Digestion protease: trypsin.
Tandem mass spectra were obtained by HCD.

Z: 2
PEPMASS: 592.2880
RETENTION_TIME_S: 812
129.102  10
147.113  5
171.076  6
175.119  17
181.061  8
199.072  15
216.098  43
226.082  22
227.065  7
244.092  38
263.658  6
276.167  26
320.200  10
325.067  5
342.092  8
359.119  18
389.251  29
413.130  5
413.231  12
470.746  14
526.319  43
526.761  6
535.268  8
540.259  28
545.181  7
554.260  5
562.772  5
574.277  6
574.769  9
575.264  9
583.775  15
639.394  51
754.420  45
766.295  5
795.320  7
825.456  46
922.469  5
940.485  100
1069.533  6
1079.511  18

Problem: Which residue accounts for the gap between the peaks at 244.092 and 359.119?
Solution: They sit 115.027 apart, and that matches aspartate (D) (residue mass 115.027).

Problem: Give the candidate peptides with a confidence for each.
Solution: NEDADLHITR 99%

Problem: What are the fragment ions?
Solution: 175.119 [y1], 216.098 [a2], 226.082 [b2-H2O], 227.065 [b2-NH3], 244.092 [b2], 276.167 [y2], 320.200 [y5^2], 342.092 [b3-NH3], 359.119 [b3], 389.251 [y3], 413.130 [b4-NH3], 413.231 [y7^2], 470.746 [y8^2], 535.268 [y9^2], 545.181 [b5], 583.775 [parent-NH3^2], 639.394 [y5], 754.420 [y6], 795.320 [b7], 825.456 [y7], 922.469 [y8-H2O], 940.485 [y8], 1069.533 [y9]

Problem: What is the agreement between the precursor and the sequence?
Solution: Calculation gives m/z 592.2887, hence an error of -1.2 ppm.

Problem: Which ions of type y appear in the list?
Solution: y1, y2, y3, y5, y6, y7, y8 and y9.

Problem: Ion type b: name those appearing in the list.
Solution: b2, b3, b5 and b7.

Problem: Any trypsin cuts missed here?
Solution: There are none.